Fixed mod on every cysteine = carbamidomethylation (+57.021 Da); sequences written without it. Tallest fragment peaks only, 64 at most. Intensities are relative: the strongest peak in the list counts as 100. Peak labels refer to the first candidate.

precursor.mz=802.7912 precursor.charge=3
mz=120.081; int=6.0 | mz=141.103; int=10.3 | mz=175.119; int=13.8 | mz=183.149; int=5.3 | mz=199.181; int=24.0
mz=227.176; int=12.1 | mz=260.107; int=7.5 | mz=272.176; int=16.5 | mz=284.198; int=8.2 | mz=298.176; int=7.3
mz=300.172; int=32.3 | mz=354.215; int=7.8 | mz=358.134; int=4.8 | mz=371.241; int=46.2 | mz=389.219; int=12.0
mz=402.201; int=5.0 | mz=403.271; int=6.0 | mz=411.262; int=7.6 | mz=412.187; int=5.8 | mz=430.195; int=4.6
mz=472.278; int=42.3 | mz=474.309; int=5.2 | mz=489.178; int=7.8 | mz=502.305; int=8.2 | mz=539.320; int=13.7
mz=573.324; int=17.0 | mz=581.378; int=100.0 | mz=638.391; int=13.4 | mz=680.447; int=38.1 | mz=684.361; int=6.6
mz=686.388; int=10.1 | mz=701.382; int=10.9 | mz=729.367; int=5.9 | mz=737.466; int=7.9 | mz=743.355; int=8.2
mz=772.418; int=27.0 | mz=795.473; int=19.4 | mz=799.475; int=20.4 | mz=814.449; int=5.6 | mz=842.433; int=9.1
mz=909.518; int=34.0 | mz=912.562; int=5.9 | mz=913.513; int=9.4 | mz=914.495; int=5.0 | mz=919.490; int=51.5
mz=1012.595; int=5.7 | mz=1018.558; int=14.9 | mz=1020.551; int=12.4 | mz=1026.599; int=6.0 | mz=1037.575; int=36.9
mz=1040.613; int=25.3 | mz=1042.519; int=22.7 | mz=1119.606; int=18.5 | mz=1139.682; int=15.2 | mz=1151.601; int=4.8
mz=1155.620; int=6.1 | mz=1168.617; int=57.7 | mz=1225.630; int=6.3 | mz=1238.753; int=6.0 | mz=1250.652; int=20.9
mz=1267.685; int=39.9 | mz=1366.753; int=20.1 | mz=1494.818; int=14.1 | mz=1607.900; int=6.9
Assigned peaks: 581.38: y5+, 1168.62: y10+, 371.24: y3+, 1267.69: y11+, 680.45: y6+, 1037.58: y9+, 909.52: y8+, 1040.61: b10+, 199.18: a2+, 1250.65: y11-NH3+, 799.48: b8+, 1366.75: y12+, 795.47: y7+, 1139.68: b11+, 1494.82: y13+, 175.12: y1+, 539.32: internal PSLLQ, 638.39: internal PSLLQV, 1020.55: y9-NH3+, 227.18: b2+, 389.22: internal IGFA, 686.39: b7+, 284.20: b3+, 502.31: b5+, 489.18: internal MQND, 354.22: y3-NH3+, 411.26: internal PSLL, 260.11: internal MQ, 298.18: internal PSL, 1607.90: y14+, 120.08: Imm-F, 1238.75: b12+, 912.56: b9+, 474.31: a5+, 358.13: internal QND
Shortlist:
1. IIGFAPSLLQVVMQNDVPIPVR (confidence 99%)
Formula: C111H184N28O29S
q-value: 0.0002
Observed mass: 2405.352 Da

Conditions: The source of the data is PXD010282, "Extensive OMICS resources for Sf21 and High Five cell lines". Species in the dataset: Spodoptera frugiperda and Trichoplusia ni. Protein cleavage by trypsin. Multiply charged fragments may be listed at their singly charged m/z, since the data were charge-deconvoluted.